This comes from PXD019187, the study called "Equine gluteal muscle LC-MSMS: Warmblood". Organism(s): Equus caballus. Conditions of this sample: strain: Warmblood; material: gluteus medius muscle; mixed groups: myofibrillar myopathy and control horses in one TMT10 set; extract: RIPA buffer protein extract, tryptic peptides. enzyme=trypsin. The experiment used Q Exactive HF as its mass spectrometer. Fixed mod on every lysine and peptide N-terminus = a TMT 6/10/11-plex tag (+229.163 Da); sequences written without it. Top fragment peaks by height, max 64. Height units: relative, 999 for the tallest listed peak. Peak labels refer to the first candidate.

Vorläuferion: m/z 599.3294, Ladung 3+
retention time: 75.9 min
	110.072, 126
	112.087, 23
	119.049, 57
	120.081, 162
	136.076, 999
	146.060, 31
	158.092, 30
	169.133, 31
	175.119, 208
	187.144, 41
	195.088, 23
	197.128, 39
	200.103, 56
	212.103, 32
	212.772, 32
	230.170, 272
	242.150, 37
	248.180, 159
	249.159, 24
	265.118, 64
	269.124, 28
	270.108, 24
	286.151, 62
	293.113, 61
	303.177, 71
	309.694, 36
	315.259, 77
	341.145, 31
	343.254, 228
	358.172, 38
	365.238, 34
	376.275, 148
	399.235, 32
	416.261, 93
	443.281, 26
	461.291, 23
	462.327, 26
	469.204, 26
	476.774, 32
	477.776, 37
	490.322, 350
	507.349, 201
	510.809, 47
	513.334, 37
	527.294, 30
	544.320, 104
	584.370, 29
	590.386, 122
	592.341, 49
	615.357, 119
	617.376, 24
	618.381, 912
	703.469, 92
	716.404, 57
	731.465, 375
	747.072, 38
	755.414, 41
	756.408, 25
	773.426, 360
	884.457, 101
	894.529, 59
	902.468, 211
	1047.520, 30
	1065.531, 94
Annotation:
175.119	y1
303.177	y2
416.261	y3
544.320	y4
615.357	y5
716.404	y6
773.426	y7
902.468	y8
1065.531	y9
343.254	b1
490.322	b2
618.381	b3
731.465	b4
894.529	b5
158.092	y1-17
286.151	y2-17
399.235	y3-17
527.294	y4-17
755.414	y7-18
884.457	y8-18
1047.520	y9-18
315.259	a1
462.327	a2
590.386	a3
703.469	a4
200.103	AQ internal
242.150	QI internal
265.118	YE-28 internal
293.113	YE internal
358.172	GTAQ internal
112.087	R-17 immonium
120.081	F immonium
136.076	Y immonium
230.170	tag ion
Peptide: IFQIYEGTAQIQR (prob. 99%)
Precursor mass error: -9.3 ppm; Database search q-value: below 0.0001; Source protein: Medium-chain specific acyl-CoA dehydrogenase, mitochondrial (ACADM, A0A3Q2HVF7); Measured neutral mass: 1794.966 Da; Residues whose order the peaks leave open: none